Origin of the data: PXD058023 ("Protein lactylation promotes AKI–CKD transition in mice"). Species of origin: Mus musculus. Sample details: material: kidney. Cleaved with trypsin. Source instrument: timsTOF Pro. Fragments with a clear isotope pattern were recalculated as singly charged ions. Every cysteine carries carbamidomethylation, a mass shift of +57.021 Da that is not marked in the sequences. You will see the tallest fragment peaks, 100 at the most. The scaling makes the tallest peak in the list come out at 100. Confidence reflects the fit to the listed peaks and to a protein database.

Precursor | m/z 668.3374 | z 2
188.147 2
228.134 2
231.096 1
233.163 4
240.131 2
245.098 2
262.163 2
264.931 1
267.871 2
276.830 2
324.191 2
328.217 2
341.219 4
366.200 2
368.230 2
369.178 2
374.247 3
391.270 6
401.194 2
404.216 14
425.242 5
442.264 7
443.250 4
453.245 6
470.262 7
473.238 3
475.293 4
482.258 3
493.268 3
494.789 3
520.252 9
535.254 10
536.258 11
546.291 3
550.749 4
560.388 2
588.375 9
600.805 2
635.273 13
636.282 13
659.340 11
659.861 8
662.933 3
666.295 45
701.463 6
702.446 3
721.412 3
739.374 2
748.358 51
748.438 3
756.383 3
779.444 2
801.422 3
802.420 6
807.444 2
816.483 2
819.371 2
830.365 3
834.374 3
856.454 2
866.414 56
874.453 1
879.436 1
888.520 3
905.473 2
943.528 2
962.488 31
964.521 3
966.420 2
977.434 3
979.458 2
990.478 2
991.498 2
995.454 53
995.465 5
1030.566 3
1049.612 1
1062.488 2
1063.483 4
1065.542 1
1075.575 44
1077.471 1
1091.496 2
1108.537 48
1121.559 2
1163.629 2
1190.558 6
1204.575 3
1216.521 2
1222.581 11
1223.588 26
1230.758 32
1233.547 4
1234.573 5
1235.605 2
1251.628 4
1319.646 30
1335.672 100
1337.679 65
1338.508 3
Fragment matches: 404.216 y3 +EQK; 535.254 y4 +M; 666.295 y5 +M; 866.414 y6 +K(+72.02); 995.454 y7 +E; 1108.537 y8 +L; 1222.581 y9 +N; 228.134 b2 +LN; 341.219 b3 +L; 470.262 b4 +E; 801.422 b6 +K(+72.02)M; 977.434 y7-H2O; 1204.575 y9-H2O; 324.191 b3-NH3; 442.264 a4; 1335.672 prec; 425.242 internal LEK(+72.02)-H2O; 443.250 internal LEK(+72.02)
Leading candidate: LNLEK(+72.02)MMEQK
Confidence: 90%
Monoisotopic mass: 1334.6574 Da
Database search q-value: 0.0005
From protein: Dihydrolipoyl dehydrogenase, mitochondrial (Dld, O08749)
Order taken from the database: E8-K10